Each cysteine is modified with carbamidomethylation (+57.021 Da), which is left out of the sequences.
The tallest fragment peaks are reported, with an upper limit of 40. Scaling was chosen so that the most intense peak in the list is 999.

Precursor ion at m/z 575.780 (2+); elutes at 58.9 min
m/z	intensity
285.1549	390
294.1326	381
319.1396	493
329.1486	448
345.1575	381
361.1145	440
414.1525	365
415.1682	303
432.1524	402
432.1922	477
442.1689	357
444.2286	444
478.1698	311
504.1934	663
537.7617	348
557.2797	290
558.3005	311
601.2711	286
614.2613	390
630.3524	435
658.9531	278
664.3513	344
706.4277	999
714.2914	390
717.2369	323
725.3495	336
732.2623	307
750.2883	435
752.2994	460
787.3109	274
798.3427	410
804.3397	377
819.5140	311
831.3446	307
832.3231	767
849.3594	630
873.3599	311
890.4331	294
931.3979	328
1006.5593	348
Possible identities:
1. GNFAMNDVLGL: probable, 90%
PTMs: none | Chemical formula: C50H79N13O16S | Matched intensity: 28% | Bonds covered: 4 of 10 | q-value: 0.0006 | Protein match: 4-hydroxy-tetrahydrodipicolinate reductase (dapB, A0A3M7L7R7) | Protein positions: 223-233 | Taxon: Chryseobacterium nematophagum | Measured neutral mass: 1149.545 Da | Order taken from the database: G1-F3, A4-M5, N6-D7, L9-L11
Peak annotations: y_6 630.3524, b_3 +GNF 319.1396, b_7 750.2883, b_8 +V 849.3594, b_5-17 504.1934, b_8-18 831.3446, b_8-17 832.3231, internal MND 361.1145, internal AMND 432.1524

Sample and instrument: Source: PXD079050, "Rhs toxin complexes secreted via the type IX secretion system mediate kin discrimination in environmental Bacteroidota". Organism: Chryseobacterium nematophagum. Conditions of this sample: material: culture supernatant (secreted proteins); time: overnight culture; extract: TCA precipitation. The digest was prepared with trypsin. Mass spectrometer: timsTOF HT.